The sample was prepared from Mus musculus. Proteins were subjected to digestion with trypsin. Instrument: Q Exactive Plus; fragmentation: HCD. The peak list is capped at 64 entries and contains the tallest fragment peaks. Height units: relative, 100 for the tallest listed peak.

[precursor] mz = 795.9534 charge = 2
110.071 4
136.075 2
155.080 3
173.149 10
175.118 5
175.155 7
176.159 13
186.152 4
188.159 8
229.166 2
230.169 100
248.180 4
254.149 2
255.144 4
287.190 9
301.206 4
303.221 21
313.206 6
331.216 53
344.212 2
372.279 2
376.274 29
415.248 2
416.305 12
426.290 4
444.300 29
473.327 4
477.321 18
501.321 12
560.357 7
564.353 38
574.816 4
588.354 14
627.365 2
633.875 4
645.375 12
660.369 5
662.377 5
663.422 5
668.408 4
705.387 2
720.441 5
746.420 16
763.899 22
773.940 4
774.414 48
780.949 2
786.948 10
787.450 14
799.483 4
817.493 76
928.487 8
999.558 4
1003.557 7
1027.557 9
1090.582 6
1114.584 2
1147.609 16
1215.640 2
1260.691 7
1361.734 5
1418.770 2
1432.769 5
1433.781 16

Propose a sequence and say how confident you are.
1) (tmt)-TIGSGEPGVSTK(tmt), probability 99%

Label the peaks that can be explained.
155.080 -> internal-PG | 230.169 -> whole tag | 254.149 -> internal-PGV | 303.221 -> a1 | 331.216 -> b1 | 376.274 -> y1 | 416.305 -> a2 | 426.290 -> b2-18 | 444.300 -> b2 | 473.327 -> a3 | 477.321 -> y2 | 501.321 -> b3 | 560.357 -> a4 | 564.353 -> y3 | 588.354 -> b4 | 627.365 -> b5-18 | 645.375 -> b5 | 663.422 -> y4 | 720.441 -> y5 | 746.420 -> a6 | 774.414 -> b6 | 786.948 -> parent-18^2 | 787.450 -> parent-18^2 13C | 799.483 -> y6-18 | 817.493 -> y6 | 928.487 -> b8 | 999.558 -> a9 | 1003.557 -> y8 | 1027.557 -> b9 | 1090.582 -> y9 | 1114.584 -> b10 | 1147.609 -> y10 | 1215.640 -> b11 | 1260.691 -> y11

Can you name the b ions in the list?
b1, b2, b3, b4, b5, b6, b8, b9, b10 and b11.

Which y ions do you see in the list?
y1, y2, y3, y4, y5, y6, y8, y9, y10 and y11.